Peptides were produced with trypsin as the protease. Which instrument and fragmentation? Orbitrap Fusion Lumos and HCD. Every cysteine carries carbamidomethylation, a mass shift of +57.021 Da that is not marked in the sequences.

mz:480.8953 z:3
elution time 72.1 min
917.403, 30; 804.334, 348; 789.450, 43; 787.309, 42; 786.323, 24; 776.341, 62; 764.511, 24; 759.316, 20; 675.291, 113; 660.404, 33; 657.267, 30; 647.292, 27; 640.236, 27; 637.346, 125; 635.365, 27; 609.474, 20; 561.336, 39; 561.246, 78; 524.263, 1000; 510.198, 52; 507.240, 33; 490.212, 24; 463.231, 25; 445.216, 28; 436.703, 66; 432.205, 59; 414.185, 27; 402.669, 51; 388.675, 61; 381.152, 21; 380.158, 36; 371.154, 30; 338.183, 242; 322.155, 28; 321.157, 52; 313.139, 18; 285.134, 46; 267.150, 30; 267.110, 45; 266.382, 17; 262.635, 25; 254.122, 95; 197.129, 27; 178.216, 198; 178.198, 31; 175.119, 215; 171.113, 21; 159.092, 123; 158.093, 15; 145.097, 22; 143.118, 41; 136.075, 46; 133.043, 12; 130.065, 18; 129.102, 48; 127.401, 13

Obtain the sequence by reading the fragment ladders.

The precursor is at m/z 480.8953, its charge is 3+, and its neutral mass is 1439.664 Da.

We read the y series from the C-terminus, starting from water plus a proton (19.018):
y1 175.119: +156.101 = R
y2 338.183: +163.064 = Y
y3 524.263: +186.080 = W
y4 637.346: +113.083 = L/I
MH+ - last y ion: 803.33 = a gap of unknown composition

Beginning at a proton (1.007), read the b ions from the N-terminus:
b? 432.205: +431.198 = a gap of unknown composition
b? 561.246: +129.041 = E
b? 675.291: +114.045 = N
b? 804.334: +129.043 = E

That gives <431.198>ENELWYR; these steps do not settle the rest. L is written for L/I.

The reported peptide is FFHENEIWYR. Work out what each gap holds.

431.198 Da is FFH, whose residues add up to 431.196.
Whole peptide: calculated 1439.662 Da, measured 1439.664.

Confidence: 99%
Assignments: {"136.075": "Imm-Y", "158.093": "y1-NH3+", "159.092": "Imm-W", "175.119": "y1+", "254.122": "y3-NH3++", "262.635": "y3++", "267.110": "internal HE", "267.150": "a2+", "285.134": "internal FH", "321.157": "y2-NH3+", "338.183": "y2+", "381.152": "internal HEN", "402.669": "b6++", "432.205": "b3+", "507.240": "y3-NH3+", "510.198": "internal HENE", "524.263": "y3+", "561.246": "b4+", "637.346": "y4+", "647.292": "a5+", "675.291": "b5+", "776.341": "a6+", "786.323": "b6-H2O+", "787.309": "b6-NH3+", "804.334": "b6+"}